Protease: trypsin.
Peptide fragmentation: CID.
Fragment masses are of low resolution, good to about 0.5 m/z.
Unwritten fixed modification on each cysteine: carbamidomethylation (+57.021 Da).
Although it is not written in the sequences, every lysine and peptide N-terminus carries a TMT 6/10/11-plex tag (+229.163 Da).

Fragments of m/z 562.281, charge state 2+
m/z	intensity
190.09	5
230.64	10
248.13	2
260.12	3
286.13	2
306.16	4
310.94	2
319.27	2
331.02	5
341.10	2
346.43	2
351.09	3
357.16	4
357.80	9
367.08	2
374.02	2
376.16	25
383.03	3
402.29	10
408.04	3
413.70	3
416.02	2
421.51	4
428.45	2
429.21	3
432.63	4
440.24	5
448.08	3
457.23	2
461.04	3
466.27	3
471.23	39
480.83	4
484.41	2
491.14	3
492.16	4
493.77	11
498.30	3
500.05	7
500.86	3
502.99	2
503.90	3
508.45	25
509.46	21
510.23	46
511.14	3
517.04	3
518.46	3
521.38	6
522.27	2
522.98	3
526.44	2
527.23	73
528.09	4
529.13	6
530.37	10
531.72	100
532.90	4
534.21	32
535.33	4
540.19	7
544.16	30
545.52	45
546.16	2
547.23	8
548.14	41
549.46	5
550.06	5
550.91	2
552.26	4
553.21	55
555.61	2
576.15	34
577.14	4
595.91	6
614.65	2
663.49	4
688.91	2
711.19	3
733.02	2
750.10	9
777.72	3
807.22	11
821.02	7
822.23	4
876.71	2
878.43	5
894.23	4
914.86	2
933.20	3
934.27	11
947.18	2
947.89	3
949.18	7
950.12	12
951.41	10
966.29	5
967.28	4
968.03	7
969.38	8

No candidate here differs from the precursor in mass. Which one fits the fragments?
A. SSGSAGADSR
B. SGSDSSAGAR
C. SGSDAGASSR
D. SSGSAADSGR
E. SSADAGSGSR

Answer: B (SGSDSSAGAR). Matches (b and y ions) = 7 for A, 12 for B, 9 for C, 7 for D and 4 for E.

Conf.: 98%
Identified fragments: y_6 at 548.14, precursor-H2O 2+ at 553.21, b_4 at 576.15, b_4 isotope at 577.14, y_8 or b_6 at 750.10, y_9 at 807.22